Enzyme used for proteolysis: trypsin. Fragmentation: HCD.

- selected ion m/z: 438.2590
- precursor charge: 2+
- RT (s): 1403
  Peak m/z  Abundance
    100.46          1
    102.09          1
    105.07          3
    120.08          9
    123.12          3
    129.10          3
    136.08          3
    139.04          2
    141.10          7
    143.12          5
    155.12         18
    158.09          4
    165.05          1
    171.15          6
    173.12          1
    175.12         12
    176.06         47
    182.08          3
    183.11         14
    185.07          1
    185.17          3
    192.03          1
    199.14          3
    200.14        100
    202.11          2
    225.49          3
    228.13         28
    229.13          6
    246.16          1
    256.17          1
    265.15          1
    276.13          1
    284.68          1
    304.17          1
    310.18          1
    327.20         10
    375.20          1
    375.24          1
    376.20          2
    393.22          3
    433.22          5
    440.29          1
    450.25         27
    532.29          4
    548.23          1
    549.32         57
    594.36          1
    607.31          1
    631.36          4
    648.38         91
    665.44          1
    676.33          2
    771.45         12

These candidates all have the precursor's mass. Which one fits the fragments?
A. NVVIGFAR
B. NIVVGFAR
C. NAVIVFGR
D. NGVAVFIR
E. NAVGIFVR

Choice B (NIVVGFAR). Matched b and y ions by option: 4 for A, 8 for B, 1 for C, 1 for D and 1 for E.

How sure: 99%
Ion assignments: a2 200.14, y6 648.38, y5 549.32, b2 228.13, y4 450.25, y1 175.12, b3 327.20, Imm-F 120.08, y2-NH3 229.13, internal VV-CO 171.15, y4-NH3 433.22, y1-NH3 158.09, y6-NH3 631.36, y5-NH3 532.29, internal VV 199.14, y3 393.22, y3-NH3 376.20, b3-NH3 310.18, internal GFA 276.13, y2 246.16, internal VVG 256.17, internal VGF 304.17, internal VGFA 375.20